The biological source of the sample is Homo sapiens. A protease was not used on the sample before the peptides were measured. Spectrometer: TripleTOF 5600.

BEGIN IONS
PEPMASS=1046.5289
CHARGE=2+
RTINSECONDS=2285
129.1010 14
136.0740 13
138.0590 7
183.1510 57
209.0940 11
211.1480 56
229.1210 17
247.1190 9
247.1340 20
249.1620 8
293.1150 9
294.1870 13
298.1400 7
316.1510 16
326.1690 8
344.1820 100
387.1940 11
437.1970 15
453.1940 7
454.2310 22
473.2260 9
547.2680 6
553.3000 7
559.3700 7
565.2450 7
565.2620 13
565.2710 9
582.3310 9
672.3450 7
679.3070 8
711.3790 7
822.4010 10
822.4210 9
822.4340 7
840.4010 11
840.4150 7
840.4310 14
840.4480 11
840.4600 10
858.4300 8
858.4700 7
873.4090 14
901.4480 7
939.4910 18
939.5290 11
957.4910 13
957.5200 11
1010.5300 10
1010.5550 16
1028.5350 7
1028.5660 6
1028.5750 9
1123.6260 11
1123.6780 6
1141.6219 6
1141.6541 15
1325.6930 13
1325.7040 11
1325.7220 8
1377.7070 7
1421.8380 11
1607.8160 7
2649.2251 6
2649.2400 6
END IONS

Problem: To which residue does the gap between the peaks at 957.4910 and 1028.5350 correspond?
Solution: Peak-to-peak difference 71.0440; matches alanine (A), residue mass 71.0371.

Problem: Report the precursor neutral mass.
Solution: 2091.043 Da, i.e. (m/z − 1.00728) × 2.

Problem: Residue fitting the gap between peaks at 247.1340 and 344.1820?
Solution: The residue matching the gap of 97.0480 is proline (P), residue mass 97.0528.

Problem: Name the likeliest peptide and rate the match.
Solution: EPIDQKFVAISDLYEPID [very high]

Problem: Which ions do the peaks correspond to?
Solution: 247.1340 [y2], 344.1820 [y3], 473.2260 [y4], 711.3790 [b6], 858.4300 [b7], 957.4910 [b8], 1028.5350 [b9], 1141.6219 [b10], 672.3450 [b12^2], 229.1210 [y2-18], 326.1690 [y3-18], 209.0940 [b2-18], 437.1970 [b4-18], 565.2620 [b5-18], 840.4310 [b7-18], 939.4910 [b8-18], 1010.5300 [b9-18], 1123.6260 [b10-18], 1325.6930 [b12-18], 298.1400 [internal-ISD-18], 316.1510 [internal-ISD], 454.2310 [internal-PIDQ], 582.3310 [internal-PIDQK], 136.0740 [Y immonium]

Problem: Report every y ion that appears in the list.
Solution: y2, y3 and y4.

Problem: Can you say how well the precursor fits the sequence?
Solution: The error is +1.0 ppm, given a calculated m/z of 1046.5279.

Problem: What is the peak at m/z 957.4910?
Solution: The peak at m/z 957.4910 is assigned to b8, which represents the first 8 residues (EPIDQKFV), charge 1+.